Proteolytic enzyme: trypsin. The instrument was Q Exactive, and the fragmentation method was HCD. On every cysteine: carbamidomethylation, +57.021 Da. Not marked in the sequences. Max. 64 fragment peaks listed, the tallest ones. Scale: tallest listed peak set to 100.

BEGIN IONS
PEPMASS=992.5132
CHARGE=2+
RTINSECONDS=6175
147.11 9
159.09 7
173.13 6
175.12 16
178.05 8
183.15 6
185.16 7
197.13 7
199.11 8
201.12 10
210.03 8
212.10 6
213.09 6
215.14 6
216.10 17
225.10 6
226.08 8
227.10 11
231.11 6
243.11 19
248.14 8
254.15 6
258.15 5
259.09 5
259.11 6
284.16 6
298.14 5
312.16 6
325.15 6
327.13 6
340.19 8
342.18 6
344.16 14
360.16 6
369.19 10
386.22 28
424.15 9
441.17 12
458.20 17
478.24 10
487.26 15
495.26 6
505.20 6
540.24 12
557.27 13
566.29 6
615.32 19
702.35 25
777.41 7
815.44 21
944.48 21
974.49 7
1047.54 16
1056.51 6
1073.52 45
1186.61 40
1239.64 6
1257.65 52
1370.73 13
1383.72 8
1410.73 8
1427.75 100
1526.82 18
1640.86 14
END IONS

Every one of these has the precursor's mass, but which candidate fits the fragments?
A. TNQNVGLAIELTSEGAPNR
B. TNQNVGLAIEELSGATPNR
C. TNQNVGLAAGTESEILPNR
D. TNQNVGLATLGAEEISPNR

B, sequence TNQNVGLAIEELSGATPNR. Matches among the b and y ions: 14 for A, 18 for B, 12 for C and 12 for D.

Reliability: 0.99
Peak annotations: {"y14": 1427.75, "y12": 1257.65, "y10": 1073.52, "y11": 1186.61, "y3": 386.22, "y7": 702.35, "y9": 944.48, "y8": 815.44, "int. NQ": 243.11, "y6": 615.32, "y15": 1526.82, "b2": 216.10, "b4": 458.20, "y1": 175.12, "y4": 487.26, "b3": 344.16, "y16": 1640.86, "y13": 1370.73, "b5": 557.27, "b4-17": 441.17, "b5-17": 540.24, "int. LS": 201.12, "y3-17": 369.19, "y14-17": 1410.73, "int. TP": 199.11, "b3-17": 327.13, "int. QNV": 342.18, "int. LS-28": 173.13, "y12-18": 1239.64, "y10-17": 1056.51, "int. PN": 212.10, "int. LSG": 258.15, "int. EE": 259.09}